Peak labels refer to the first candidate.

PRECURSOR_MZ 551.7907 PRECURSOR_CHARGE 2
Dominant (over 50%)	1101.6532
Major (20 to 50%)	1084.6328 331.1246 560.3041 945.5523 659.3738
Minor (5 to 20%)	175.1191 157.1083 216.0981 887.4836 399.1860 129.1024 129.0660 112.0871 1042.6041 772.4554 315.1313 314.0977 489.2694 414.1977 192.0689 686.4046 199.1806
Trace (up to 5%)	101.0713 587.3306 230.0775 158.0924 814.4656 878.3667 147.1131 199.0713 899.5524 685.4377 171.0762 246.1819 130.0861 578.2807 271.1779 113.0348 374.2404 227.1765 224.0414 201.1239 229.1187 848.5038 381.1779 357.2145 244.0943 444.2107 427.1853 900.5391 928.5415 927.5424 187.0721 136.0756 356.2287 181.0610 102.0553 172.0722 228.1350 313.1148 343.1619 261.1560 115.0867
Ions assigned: 147.11 -> y1, 246.18 -> y2, 374.24 -> y3, 489.27 -> y4, 560.30 -> y5, 659.37 -> y6, 772.46 -> y7, 887.48 -> y8, 216.10 -> b2, 331.12 -> b3, 444.21 -> b4, 129.10 -> y1-18, 130.09 -> y1-17, 356.23 -> y3-18, 357.21 -> y3-17, 199.07 -> b2-17, 313.11 -> b3-18, 314.10 -> b3-17, 427.19 -> b4-17, 315.13 -> internal-ADQ, 343.16 -> internal-NDL, 414.20 -> internal-VADQ, 101.07 -> imm(Q)
Interpretation: TNDLVADQVK, probability 99%
PTMs: none | Formula: C46H79N13O18 | Precursor error: +0.2 ppm | Share of listed intensity explained: 35% | Backbone bonds with an ion: 8 of 9 | Protein: Triosephosphate isomerase (tpiA, P27876) | Observed mass: 1101.567 Da

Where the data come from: The biological material was derived from Bacillus subtilis subsp. subtilis str. 168. Sample details: strain: 168. Proteolytic enzyme: trypsin. The mass spectrometer used for acquisition was Q Exactive.